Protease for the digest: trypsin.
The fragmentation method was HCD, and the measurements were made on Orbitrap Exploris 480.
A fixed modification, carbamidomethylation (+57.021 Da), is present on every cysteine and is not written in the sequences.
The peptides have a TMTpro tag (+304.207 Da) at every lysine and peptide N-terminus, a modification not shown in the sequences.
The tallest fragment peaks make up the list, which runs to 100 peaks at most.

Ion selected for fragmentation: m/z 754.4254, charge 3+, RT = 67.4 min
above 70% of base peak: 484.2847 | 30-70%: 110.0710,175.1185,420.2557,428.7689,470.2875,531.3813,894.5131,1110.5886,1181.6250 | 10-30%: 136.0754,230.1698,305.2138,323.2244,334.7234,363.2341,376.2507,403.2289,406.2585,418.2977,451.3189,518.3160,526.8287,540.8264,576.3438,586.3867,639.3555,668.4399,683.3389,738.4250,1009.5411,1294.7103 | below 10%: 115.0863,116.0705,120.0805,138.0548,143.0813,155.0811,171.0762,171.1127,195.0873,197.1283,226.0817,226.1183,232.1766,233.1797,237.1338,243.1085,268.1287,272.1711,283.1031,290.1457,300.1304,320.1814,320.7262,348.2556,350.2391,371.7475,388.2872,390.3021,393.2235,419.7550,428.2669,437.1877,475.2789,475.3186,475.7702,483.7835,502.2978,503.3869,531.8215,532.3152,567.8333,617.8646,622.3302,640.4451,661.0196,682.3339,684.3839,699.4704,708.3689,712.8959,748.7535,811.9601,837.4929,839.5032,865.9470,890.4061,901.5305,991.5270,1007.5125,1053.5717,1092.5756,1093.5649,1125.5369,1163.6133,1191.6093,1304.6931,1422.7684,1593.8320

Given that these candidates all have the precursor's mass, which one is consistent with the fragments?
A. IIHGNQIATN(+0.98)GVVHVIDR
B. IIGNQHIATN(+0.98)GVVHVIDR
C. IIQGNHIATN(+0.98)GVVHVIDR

Answer: A
Matched b and y fragment ions: 29 for A, 22 for B and 22 for C.

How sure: 99%
Peak annotations: {"110.07": "immonium H", "175.12": "y1", "195.09": "HG internal", "237.13": "VH internal", "243.11": "NQ internal", "290.15": "y2", "300.13": "GNQ internal", "305.21": "whole tag", "320.18": "y5²⁺", "334.72": "b3²⁺", "363.23": "b4²⁺", "390.30": "a1", "393.22": "GVVH internal", "403.23": "y3", "418.30": "b1", "420.26": "b5²⁺", "437.19": "HGNQ internal", "475.28": "b6-H2O²⁺", "475.77": "b6-NH3²⁺", "484.28": "b6²⁺", "502.30": "y4", "503.39": "a2", "531.38": "b2", "531.82": "b7-H2O²⁺", "532.32": "b7-NH3²⁺", "540.83": "b7²⁺", "567.83": "b8-NH3²⁺", "576.34": "b8²⁺", "617.86": "b9-H2O²⁺", "622.33": "y5-NH3", "639.36": "y5", "640.45": "a3", "668.44": "b3", "684.38": "b10²⁺", "712.90": "b11²⁺", "738.43": "y6", "748.75": "precursor-NH3³⁺", "811.96": "b13²⁺", "837.49": "y7", "839.50": "b5", "865.95": "y16²⁺", "894.51": "y8", "991.53": "y9-H2O", "1009.54": "y9", "1092.58": "y10-H2O", "1093.56": "y10-NH3", "1110.59": "y10", "1163.61": "y11-H2O", "1181.63": "y11", "1294.71": "y12", "1422.77": "y13", "1593.83": "y15"}